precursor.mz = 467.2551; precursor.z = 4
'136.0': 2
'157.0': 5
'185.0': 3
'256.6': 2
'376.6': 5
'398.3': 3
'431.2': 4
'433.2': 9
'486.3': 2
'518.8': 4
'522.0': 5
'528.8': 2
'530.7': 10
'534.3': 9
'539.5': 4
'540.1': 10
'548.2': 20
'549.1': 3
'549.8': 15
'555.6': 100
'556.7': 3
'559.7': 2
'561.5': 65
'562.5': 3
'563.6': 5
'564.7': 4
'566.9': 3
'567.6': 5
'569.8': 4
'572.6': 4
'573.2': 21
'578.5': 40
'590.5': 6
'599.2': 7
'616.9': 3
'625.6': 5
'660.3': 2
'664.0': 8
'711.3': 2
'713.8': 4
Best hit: AIQKVFARQIYDSRGN (confident)
Calculated mass: 1864.9908 Da | Error: +0.3 ppm | Matched intensity: 42% | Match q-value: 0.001 | Source protein: Enolase 1-1 (eno101, P40370) | Location: 2-17 | Precursor neutral mass: 1864.991 Da | Cleavage: one end was not made by the enzyme
Explained peaks:
immonium Y	136.0
b(2)	185.0
y(4)	433.2
b(9) 2+	522.0
b(5)	540.1
y(5)	548.2
y(5) iso1	549.1
y(14) 3+	561.5
b(10) 2+	578.5
y(10) 2+	590.5
y(11) 2+	664.0
y(6)	711.3

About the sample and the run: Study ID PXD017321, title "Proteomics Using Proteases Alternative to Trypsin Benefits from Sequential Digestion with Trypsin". Biological source: Schizosaccharomyces pombe OY26. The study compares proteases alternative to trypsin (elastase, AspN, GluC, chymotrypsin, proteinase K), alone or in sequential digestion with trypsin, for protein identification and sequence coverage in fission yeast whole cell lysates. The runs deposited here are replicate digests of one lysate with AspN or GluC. Sample conditions: strain: oy26; material: whole cell lysate; extract: in-gel digest with GluC. Digestion enzyme: Glu-C. Which instrument and fragmentation? LTQ Orbitrap Elite and CID. Fragment masses are of low resolution, good to about 0.5 m/z.